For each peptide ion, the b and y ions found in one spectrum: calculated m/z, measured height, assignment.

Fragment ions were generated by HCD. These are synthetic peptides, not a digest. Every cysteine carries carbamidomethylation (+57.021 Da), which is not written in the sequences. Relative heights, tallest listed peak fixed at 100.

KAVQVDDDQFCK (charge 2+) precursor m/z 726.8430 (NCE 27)
147.113 = 31 <y1>
200.139 = 36 <b2>
299.208 = 65 <b3>
307.143 = 98 <y2>
427.266 = 18 <b4>
436.211 = 4 <b8++>
454.212 = 39 <y3>
500.241 = 8 <b9++>
526.335 = 42 <b5>
573.775 = 7 <b10++>
577.743 = 7 <y9++>
582.270 = 67 <y4>
627.277 = 12 <y10++>
641.362 = 35 <b6>
653.790 = 5 <b11++>
662.796 = 2 <y11++>
697.297 = 53 <y5>
756.389 = 38 <b7>
812.324 = 51 <y6>
871.416 = 53 <b8>
927.351 = 100 <y7>
999.474 = 38 <b9>
1026.420 = 93 <y8>
1146.543 = 51 <b10>
1154.478 = 68 <y9>
1253.547 = 74 <y10>
1306.573 = 21 <b11>
1324.584 = 66 <y11>

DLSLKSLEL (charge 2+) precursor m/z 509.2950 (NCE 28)
132.102 = 60 <y1>
229.118 = 53 <b2>
261.145 = 5 <y2>
316.150 = 19 <b3>
429.234 = 5 <b4>
557.329 = 2 <b5>
589.356 = 26 <y5>
644.361 = 9 <b6>
702.440 = 21 <y6>
757.445 = 12 <b7>
789.472 = 100 <y7>
886.488 = 28 <b8>

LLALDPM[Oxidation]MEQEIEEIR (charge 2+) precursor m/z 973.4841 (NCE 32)
175.119 = 18 <y1>
227.175 = 100 <b2>
288.203 = 18 <y2>
298.213 = 82 <b3>
411.297 = 9 <b4>
417.246 = 13 <y3>
526.324 = 16 <b5>
546.288 = 15 <y4>
659.372 = 17 <y5>
710.826 = 95 <y11++>
768.339 = 12 <y12++>
788.415 = 11 <y6>
916.473 = 18 <y7>
1045.516 = 27 <y8>
1176.557 = 20 <y9>
1323.592 = 5 <y10>
1420.645 = 87 <y11>
1535.672 = 25 <y12>

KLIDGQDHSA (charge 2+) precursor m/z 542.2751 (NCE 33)
177.087 = 13 <y2>
242.186 = 23 <b2>
314.146 = 23 <y3>
355.270 = 21 <b3>
429.173 = 14 <y4>
454.235 = 41 <b8++>
470.297 = 19 <b4>
497.751 = 31 <b9++>
557.231 = 3 <y5>
614.253 = 46 <y6>
655.377 = 4 <b6>
729.280 = 57 <y7>
770.404 = 27 <b7>
842.364 = 100 <y8>
907.463 = 9 <b8>
955.448 = 53 <y9>

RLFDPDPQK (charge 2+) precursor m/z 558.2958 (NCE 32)
147.113 = 7 <y1>
244.129 = 3 <y4++>
270.192 = 1 <b2>
275.171 = 6 <y2>
372.224 = 74 <y3>
417.261 = 2 <b3>
421.214 = 1 <b7++>
487.251 = 2 <y4>
532.288 = 93 <b4>
584.304 = 27 <y5>
629.341 = 2 <b5>
744.367 = 100 <b6>
841.420 = 4 <b7>
969.479 = 7 <b8>

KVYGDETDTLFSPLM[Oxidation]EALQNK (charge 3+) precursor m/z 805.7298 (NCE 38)
147.113 = 34 <y1>
228.171 = 18 <b2>
261.156 = 98 <y2>
282.145 = 5 <b5++>
389.214 = 64 <y3>
391.234 = 25 <b3>
425.210 = 5 <y7++>
448.255 = 3 <b4>
502.298 = 79 <y4>
505.227 = 21 <b9++>
530.279 = 62 <y9++>
563.282 = 34 <b5>
573.336 = 57 <y5>
573.795 = 7 <y10++>
692.325 = 31 <b6>
702.378 = 61 <y6>
793.373 = 28 <b7>
849.413 = 59 <y7>
908.400 = 66 <b8>
962.498 = 26 <y8>
1009.447 = 100 <b9>
1059.550 = 61 <y9>
1122.531 = 75 <b10>
1146.582 = 25 <y10>
1269.600 = 5 <b11>
1356.632 = 7 <b12>

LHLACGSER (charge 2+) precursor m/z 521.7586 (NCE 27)
175.119 = 4 <y1>
251.150 = 100 <b2>
364.234 = 35 <b3>
435.271 = 6 <b4>
448.215 = 5 <y4>
465.217 = 83 <y8++>
595.302 = 2 <b5>
608.246 = 15 <y5>
679.283 = 48 <y6>
792.367 = 94 <y7>